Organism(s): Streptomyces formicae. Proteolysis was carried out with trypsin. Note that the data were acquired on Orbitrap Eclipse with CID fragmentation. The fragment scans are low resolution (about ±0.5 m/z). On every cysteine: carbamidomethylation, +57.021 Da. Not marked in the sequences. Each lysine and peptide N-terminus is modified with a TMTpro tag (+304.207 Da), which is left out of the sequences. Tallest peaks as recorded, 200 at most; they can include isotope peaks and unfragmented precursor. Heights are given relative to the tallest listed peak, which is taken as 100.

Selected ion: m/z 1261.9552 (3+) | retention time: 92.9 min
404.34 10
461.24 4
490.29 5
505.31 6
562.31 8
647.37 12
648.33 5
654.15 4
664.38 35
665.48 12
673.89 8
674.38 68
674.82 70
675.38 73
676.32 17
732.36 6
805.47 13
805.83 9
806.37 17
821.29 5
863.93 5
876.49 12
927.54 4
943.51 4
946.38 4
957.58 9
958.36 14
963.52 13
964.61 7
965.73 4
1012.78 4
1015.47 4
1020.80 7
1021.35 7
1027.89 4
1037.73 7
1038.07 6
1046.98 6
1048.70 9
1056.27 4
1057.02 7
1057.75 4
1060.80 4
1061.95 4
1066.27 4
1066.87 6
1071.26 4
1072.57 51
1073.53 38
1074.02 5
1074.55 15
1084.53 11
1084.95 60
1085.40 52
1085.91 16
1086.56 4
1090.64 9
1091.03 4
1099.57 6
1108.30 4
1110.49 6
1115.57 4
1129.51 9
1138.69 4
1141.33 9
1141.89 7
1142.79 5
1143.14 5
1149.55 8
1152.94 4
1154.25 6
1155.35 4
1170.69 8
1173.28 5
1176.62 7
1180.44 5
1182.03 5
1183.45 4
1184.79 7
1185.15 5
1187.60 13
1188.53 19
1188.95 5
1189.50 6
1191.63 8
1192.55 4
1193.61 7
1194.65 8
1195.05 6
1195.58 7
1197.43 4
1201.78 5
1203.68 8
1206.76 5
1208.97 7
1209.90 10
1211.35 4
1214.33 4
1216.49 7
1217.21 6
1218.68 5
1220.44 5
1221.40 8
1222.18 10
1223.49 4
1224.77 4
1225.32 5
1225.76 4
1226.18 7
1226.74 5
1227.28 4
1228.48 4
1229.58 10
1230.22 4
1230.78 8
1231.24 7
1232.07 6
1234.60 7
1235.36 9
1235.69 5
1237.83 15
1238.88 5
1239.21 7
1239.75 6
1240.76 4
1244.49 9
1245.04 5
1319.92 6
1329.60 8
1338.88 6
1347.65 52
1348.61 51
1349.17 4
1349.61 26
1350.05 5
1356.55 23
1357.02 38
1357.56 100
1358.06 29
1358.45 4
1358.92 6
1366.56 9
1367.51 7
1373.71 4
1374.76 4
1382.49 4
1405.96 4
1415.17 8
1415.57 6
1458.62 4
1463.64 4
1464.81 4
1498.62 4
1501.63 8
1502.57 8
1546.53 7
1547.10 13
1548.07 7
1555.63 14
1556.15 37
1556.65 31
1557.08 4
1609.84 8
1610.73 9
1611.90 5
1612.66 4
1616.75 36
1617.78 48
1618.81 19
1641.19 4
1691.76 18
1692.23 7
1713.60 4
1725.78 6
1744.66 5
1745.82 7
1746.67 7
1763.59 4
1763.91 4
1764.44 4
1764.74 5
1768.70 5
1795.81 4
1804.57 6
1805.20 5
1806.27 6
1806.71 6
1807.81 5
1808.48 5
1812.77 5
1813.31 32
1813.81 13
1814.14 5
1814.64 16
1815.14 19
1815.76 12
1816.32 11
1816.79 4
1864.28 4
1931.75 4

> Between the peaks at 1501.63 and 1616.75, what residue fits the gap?
The gap comes to 115.12. The residue that fits is aspartate (D), residue mass 115.03.

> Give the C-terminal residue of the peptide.
Arginine (R).

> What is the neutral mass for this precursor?
First m/z − 1.00728, then × 3: 3782.844 Da.

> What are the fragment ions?
m/z 675.38: b4
m/z 674.38: y9++
m/z 1084.95: y16++
m/z 1347.65: y9
m/z 1072.57: b8
m/z 1348.61: y9 13C
m/z 1357.02: y21++
m/z 1073.53: b8 13C
m/z 1616.75: b13
m/z 664.38: y3
m/z 676.32: b4 13C
m/z 1555.63: y25++
m/z 963.52: y6
m/z 805.47: y11++
m/z 647.37: y3-NH3 or a4
m/z 876.49: y5
m/z 665.48: y3 13C
m/z 404.34: b1
m/z 1610.73: y11 13C
m/z 957.58: b7
m/z 1129.51: b9
m/z 1149.55: y7
m/z 1329.60: y9-H2O
m/z 1501.63: b12
m/z 1502.57: b12 13C
m/z 562.31: b3
m/z 1609.84: y11
m/z 964.61: y6 13C
m/z 505.31: b2
m/z 1373.71: b11
m/z 1374.76: b11 13C

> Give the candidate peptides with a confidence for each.
* VTGLPGQDGPFQDGAWEDFDPTWSPDGKR, 0.99

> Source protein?
TolB protein (KY5_0227c, A0A291Q171), residues 182 to 210.